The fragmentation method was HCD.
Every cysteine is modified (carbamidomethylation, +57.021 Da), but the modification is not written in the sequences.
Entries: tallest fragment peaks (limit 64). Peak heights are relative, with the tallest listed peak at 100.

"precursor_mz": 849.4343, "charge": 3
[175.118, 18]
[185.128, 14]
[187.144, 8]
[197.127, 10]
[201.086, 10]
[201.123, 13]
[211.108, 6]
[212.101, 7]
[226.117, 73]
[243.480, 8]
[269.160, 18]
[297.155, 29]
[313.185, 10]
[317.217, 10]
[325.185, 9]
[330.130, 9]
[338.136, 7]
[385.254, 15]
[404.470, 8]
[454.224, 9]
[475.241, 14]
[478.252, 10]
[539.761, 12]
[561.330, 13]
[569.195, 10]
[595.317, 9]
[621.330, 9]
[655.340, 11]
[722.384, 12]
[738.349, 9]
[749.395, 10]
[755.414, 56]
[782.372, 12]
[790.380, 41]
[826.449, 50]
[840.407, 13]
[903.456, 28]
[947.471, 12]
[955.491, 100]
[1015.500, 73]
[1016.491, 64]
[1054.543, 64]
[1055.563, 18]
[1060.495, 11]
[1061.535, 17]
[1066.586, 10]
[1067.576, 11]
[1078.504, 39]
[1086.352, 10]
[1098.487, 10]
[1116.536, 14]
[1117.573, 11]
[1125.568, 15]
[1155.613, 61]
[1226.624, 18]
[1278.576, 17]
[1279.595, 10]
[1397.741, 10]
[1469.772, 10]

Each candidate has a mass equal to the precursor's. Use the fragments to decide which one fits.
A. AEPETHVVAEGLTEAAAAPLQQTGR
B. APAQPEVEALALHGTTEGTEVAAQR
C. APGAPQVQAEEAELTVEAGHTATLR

C; APGAPQVQAEEAELTVEAGHTATLR. Count the b and y ions that match: 2 for A, 2 for B and 16 for C.

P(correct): 99%
Fragment assignments: 175.118 (y1) | 201.086 (AE internal) | 201.123 (TV internal) | 226.117 (b3) | 269.160 (a4) | 297.155 (b4) | 325.185 (PQV internal) | 330.130 (AEE internal) | 478.252 (y9++) | 561.330 (y5) | 621.330 (b7) | 749.395 (b8) | 755.414 (y7) | 826.449 (y8) | 955.491 (y9) | 1054.543 (y10) | 1060.495 (b11-H2O) | 1078.504 (b11) | 1125.568 (y21++) | 1155.613 (y11) | 1278.576 (b13) | 1397.741 (y13)